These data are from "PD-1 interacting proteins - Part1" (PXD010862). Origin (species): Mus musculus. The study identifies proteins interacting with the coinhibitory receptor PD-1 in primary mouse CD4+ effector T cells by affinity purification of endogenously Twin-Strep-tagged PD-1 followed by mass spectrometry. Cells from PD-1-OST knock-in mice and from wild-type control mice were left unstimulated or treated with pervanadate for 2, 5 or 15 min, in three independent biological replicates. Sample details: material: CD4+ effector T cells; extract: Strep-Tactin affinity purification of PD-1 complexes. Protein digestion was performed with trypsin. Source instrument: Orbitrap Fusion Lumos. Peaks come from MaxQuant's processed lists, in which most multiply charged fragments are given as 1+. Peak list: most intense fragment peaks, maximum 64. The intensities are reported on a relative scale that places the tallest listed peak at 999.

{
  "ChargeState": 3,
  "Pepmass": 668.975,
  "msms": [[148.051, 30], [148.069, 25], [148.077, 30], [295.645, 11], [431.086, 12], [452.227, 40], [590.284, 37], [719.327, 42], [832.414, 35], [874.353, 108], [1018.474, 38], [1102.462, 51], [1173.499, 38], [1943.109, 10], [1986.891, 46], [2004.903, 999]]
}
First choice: RETATC(cam)LAWC(cam)HDNKSR (confidence 60%)
Neutral mass: 2003.903 Da
Annotation: 1173.50 -> y9, 719.33 -> b6, 832.41 -> b7 +L, 452.23 -> b8^2 +A, 2004.90 -> prec